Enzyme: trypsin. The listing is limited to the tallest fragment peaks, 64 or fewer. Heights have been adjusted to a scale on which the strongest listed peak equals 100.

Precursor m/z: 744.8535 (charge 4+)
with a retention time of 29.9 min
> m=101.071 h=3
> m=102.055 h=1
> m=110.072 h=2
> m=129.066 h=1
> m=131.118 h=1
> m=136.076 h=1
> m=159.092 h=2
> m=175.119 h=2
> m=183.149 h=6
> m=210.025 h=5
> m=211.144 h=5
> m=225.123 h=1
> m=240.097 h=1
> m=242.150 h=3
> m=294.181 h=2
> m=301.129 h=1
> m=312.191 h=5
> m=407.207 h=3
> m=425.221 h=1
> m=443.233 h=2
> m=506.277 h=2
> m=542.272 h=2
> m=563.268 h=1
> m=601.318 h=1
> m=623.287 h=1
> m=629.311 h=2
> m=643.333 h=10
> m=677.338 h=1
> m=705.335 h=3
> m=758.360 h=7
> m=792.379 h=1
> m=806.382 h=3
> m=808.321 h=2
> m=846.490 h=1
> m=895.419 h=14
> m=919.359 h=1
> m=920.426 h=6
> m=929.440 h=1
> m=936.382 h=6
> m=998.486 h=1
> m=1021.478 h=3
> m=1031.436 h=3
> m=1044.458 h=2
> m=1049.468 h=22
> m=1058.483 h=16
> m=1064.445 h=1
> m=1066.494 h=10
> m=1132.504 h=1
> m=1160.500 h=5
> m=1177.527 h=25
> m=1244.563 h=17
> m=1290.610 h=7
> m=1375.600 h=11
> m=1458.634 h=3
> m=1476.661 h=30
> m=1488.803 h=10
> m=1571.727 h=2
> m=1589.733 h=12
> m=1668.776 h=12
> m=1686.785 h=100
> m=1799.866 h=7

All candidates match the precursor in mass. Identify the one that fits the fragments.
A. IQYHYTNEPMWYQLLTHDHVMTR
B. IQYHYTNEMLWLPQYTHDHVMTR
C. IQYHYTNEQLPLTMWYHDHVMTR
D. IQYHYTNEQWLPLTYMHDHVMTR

Option C. Totals of matched b and y ions: 12 for A, 12 for B, 21 for C and 14 for D.

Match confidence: 99%
Fragment ions: 175.119 y1, 407.207 y3, 506.277 y4, 643.333 y5, 758.360 y6, 895.419 y7, 1058.483 y8, 1244.563 y9, 1375.600 y10, 1476.661 y11, 1589.733 y12, 1686.785 y13, 1799.866 y14, 242.150 b2, 542.272 b4, 705.335 b5, 806.382 b6, 920.426 b7, 1049.468 b8, 1177.527 b9, 1290.610 b10, 1458.634 y11-18, 1571.727 y12-18, 1668.776 y13-18, 225.123 b2-17, 1160.500 b9-17, 677.338 a5, 1021.478 a8, 183.149 int(LP-28), 211.144 int(LP), 294.181 int(PLT-18), 301.129 int(YH), 312.191 int(PLT), 443.233 int(PLTM), 629.311 int(PLTMW), 792.379 int(PLTMWY), 101.071 Q immonium, 102.055 E immonium, 110.072 H immonium, 136.076 Y immonium, 159.092 W immonium